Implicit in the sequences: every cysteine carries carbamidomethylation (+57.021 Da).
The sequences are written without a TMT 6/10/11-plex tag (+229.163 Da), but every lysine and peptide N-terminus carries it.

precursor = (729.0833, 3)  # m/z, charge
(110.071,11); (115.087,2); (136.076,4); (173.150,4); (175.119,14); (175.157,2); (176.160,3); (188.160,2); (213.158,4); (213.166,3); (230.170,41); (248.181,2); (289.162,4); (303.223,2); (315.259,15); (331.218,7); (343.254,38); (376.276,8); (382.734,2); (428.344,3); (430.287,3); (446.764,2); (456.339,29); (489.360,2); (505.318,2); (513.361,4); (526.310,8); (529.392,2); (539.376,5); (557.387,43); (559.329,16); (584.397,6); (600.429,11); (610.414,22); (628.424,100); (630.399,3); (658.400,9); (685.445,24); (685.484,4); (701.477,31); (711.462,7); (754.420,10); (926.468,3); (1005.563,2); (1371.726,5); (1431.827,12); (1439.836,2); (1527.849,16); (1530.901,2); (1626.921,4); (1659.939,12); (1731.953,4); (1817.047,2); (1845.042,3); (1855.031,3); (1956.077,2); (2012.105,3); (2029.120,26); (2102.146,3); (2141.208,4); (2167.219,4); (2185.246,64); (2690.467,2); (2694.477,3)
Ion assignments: y1 +R at 175.119, y4 +HTI at 526.310, y6 +VE at 754.420, y8 +GD at 926.468, y11 +PFK at 1527.849, y12 +V at 1626.921, y14 +VE at 1855.031, b1 +T at 331.218, b2 +V at 430.287, b3 +E at 559.329, b4 +V at 658.400, b7 2+ +PFK at 630.399, b9 +GD at 1431.827, b10 +V at 1530.901, b11 +E at 1659.939, a1 at 303.223, precursor at 2185.246, H immonium at 110.071, whole tag at 230.170
Likeliest peptide: TVEVPFKGDVEHTIR, 99%
PTMs: only the fixed ones
Molecular formula: C93[13C]8H163N23[15N]2O28
Theoretical neutral mass: 2184.2308 Da
Mass error: -1.3 ppm

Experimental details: The specimen is from Homo sapiens. Recorded for this sample: material: esophageal biopsy; multiplexed: Barrett's esophagus, paired adjacent normal and non-Barrett's control biopsies. Enzymatic digestion was performed using trypsin. Acquisition instrument: Q Exactive HF-X. Note that fragments of known charge are reported as if singly charged.